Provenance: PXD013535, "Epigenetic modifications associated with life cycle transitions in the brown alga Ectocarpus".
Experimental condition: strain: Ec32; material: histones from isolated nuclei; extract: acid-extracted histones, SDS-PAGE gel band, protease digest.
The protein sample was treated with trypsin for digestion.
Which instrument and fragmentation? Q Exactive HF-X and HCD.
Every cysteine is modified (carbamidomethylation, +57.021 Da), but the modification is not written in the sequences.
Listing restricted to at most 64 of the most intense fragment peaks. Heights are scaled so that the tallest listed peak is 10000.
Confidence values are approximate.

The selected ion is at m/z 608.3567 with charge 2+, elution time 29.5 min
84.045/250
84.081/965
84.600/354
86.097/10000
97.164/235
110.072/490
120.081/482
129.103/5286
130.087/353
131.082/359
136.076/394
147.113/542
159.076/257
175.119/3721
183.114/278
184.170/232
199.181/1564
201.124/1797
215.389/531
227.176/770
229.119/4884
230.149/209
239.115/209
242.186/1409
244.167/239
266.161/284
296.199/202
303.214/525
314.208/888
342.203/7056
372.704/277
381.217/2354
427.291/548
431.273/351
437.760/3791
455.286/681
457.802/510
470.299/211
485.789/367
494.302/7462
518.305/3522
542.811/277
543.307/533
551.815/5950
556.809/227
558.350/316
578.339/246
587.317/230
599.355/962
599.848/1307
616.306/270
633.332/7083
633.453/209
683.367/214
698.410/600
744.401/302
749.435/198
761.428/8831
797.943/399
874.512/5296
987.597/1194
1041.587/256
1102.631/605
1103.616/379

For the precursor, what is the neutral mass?
That works out to 1214.699 Da: (m/z − 1.00728) × 2.

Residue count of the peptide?
Number of residues: 10.

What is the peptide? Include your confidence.
#1 IDILKDSQKR, 99%

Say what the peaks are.
immonium Q-NH3	84.045
immonium K-NH3	84.081
immonium L/I	86.097
y1	175.119
int IL-CO	199.181
a2	201.124
int IL	227.176
b2	229.119
int LK	242.186
y2	303.214
a3	314.208
b3	342.203
y6-NH3^2	372.704
y6^2	381.217
a4	427.291
y3	431.273
y7^2	437.760
b4	455.286
int DILK	470.299
y8-NH3^2	485.789
y8^2	494.302
y4	518.305
y9-H2O^2	542.811
y9-NH3^2	543.307
y9^2	551.815
p-H2O^2	599.355
p-NH3^2	599.848
y5-NH3	616.306
y5	633.332
b6	698.410
y6-NH3	744.401
y6	761.428
y7	874.512
y8	987.597
b9	1041.587
y9	1102.631

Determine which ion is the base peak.
At m/z 86.097 the ion is immonium L/I, which denotes the immonium ion of leucine or isoleucine.